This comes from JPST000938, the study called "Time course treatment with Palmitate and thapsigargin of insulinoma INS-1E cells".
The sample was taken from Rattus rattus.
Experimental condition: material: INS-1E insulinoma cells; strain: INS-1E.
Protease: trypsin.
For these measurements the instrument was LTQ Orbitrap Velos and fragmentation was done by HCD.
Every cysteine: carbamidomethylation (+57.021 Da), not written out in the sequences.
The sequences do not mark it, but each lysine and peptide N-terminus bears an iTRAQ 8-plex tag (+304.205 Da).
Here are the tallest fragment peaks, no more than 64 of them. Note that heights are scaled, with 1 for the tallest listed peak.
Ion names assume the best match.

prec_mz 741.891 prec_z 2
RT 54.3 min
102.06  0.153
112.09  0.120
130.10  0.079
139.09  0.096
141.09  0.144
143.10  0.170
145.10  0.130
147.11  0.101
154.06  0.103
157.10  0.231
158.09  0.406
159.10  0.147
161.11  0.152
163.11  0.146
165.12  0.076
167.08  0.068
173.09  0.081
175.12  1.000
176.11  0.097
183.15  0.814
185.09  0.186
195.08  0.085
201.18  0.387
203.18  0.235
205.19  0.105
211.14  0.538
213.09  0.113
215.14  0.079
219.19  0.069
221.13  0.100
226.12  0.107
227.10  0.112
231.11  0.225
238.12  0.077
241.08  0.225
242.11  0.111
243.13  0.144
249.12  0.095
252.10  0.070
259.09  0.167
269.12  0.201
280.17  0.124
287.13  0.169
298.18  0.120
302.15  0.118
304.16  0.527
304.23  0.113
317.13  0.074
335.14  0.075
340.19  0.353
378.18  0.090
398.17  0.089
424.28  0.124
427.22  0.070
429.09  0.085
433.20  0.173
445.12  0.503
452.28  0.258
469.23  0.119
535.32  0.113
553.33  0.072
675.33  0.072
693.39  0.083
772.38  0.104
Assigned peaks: y1 +R (175.12); y2 +E (304.16); y3 +E (433.20); y5 +LE (675.33); y6 +P (772.38); b1 +F (452.28); b2 +T (553.33); y1-NH3 (158.09); y2-NH3 (287.13); y6-NH3++ (378.18); b2-H2O (535.32); b4-H2O (693.39); a1 (424.28); int. SPL-H2O (280.17); int. SPL (298.18); int. PLE (340.19); int. SPLE (427.22); int. PLEE (469.23); imm. E (102.06); imm. R-NH3 (112.09)
Possible sequences:
* FTASPLEEER	0.99
Modified residues: only the fixed ones
Formula: C58[13C]7H103N16[15N]O22
Calculated mass: 1481.7669 Da
Cleavages seen: 7 of 9
Source protein: Biliverdin reductase A (Blvra, P46844)
Position in protein: 151-160
Order not fixed by the main ion series: A3-S4, L6-E7